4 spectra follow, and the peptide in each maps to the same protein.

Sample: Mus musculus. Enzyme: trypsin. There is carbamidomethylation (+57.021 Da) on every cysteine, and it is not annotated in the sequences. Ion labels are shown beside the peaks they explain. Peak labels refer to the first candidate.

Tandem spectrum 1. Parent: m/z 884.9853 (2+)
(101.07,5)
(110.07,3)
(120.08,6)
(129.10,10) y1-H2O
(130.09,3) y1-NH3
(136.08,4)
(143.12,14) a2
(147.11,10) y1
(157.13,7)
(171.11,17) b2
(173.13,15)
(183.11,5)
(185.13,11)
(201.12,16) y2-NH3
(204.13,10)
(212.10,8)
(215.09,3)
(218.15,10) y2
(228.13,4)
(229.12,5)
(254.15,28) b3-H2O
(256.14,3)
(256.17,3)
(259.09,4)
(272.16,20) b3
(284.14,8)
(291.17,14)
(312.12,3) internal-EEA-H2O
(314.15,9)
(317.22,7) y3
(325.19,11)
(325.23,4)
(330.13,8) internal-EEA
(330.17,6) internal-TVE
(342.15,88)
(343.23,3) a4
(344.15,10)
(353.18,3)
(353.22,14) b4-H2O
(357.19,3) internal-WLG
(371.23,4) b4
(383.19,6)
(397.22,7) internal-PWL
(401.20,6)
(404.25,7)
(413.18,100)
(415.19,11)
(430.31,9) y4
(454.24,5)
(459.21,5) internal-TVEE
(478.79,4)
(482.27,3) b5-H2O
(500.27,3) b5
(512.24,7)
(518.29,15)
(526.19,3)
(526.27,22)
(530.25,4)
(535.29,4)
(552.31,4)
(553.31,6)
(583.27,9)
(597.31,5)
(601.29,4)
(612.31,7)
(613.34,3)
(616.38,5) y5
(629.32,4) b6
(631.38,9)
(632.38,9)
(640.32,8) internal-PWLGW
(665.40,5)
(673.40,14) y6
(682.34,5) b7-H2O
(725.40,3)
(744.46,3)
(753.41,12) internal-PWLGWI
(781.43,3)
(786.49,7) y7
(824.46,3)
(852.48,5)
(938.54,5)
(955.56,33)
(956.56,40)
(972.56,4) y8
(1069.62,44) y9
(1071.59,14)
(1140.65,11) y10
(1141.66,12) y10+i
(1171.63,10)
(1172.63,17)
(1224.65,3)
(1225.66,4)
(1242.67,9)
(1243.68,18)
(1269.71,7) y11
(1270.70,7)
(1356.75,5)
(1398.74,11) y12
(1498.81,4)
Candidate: AVTVEEAPWLGWIVAK (high)

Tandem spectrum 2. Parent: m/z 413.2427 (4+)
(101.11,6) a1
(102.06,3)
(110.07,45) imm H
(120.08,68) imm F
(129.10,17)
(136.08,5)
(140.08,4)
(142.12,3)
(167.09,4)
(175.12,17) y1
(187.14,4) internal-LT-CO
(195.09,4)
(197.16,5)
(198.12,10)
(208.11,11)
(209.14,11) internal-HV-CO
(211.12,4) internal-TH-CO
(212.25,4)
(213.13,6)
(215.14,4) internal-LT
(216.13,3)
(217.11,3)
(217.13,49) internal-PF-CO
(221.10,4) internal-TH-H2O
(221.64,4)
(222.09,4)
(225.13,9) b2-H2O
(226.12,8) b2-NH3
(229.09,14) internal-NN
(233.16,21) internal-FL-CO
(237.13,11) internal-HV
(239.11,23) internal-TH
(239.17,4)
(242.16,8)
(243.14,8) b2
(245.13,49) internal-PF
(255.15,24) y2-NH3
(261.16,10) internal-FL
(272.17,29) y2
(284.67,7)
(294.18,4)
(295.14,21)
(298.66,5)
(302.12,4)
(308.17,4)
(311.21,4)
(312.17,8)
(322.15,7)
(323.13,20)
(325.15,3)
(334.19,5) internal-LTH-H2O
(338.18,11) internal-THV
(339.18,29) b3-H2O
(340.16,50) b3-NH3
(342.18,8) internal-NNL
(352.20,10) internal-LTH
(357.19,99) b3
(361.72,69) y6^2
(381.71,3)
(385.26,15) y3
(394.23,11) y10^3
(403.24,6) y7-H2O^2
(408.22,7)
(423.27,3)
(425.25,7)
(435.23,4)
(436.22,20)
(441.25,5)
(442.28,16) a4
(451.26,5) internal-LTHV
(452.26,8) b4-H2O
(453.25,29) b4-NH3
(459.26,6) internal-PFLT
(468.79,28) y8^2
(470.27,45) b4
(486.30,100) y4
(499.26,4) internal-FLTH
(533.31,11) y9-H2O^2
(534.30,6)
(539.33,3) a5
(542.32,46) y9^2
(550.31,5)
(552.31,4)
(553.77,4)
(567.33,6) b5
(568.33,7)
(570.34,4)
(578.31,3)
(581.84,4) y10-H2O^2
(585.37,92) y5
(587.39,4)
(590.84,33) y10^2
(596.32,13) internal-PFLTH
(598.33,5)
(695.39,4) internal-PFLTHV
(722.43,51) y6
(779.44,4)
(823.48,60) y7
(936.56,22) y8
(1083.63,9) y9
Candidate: KNNLPFLTHVTLPR (high)

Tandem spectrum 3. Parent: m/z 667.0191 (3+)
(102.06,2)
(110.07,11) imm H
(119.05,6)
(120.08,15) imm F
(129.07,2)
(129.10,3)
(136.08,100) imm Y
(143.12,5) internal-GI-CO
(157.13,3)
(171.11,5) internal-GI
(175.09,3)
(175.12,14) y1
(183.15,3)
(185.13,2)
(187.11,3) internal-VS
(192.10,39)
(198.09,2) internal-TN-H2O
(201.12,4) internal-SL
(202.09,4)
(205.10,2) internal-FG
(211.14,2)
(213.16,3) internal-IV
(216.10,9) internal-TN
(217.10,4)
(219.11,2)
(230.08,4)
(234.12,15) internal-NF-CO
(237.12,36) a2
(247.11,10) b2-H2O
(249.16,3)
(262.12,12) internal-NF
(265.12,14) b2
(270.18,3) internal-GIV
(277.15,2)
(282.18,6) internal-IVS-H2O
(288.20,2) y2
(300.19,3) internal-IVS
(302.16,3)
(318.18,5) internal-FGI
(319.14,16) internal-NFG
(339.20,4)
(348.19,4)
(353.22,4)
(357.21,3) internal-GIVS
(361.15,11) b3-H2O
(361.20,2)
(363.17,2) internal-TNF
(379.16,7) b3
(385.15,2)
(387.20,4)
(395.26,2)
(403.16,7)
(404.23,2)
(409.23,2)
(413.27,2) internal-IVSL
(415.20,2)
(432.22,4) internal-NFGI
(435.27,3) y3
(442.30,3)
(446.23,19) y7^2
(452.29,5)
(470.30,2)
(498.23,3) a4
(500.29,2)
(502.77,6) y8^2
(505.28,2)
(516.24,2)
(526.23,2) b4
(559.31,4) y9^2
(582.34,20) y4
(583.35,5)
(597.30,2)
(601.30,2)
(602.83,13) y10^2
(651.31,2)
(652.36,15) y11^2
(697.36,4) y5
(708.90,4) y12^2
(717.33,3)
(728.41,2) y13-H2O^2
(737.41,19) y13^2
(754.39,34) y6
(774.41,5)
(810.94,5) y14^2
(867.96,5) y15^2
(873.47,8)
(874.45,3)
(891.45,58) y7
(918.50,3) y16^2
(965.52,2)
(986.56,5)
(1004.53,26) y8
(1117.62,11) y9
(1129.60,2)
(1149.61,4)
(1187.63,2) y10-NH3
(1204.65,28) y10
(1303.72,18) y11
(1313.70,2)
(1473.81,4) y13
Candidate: YTNFGIVSLIHGDFFIR (high)
Probably mixed in: ALYLVNWIWR (2+, m/z 667.37): b2 185.13, b3 348.19, y2 361.20, y5 774.41, y6 873.47, y7 986.56, y8 1149.61

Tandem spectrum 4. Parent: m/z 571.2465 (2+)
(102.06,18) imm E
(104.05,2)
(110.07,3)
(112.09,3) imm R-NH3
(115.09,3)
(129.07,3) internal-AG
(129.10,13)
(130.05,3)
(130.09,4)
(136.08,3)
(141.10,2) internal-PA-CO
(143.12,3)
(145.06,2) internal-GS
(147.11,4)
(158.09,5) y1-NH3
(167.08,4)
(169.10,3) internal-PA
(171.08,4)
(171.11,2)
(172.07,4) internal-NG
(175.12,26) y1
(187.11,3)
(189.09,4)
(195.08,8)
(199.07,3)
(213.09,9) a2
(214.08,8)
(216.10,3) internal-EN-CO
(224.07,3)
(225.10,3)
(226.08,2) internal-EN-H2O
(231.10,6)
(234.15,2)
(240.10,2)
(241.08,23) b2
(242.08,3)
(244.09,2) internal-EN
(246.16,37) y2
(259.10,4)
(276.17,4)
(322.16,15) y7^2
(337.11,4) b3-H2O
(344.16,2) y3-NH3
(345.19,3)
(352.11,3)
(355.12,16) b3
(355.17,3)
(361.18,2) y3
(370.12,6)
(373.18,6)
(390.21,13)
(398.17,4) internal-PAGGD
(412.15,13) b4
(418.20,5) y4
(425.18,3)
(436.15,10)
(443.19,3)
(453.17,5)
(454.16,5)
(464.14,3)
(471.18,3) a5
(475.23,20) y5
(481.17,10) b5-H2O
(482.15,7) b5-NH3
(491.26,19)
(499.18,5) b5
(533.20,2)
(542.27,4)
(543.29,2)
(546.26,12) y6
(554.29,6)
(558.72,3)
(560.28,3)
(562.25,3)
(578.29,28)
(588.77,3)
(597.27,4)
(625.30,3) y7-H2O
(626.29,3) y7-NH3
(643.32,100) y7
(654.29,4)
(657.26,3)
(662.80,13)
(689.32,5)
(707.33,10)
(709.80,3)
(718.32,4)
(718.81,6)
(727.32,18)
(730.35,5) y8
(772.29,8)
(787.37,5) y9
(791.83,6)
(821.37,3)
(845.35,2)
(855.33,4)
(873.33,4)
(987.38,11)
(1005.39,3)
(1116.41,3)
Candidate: (-17.03)-QENGSPAGGDAR (high)
Probably mixed in: EEEMRDTNESTNTR (3+, m/z 571.24): y2 276.17, y3 390.21, y4 491.26, y5 578.29, y6 707.33, y7 821.37, b8 1005.39

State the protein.
Acyl-CoA:lysophosphatidylglycerol acyltransferase 1 (Lpgat1, Q91YX5).

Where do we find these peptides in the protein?
AVTVEEAPWLGWIVAK (2-17), YTNFGIVSLIHGDFFIR (134-150), KNNLPFLTHVTLPR (201-214), QENGSPAGGDAR (229-240).

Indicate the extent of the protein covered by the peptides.
Coverage = 59/370 residues = 16%.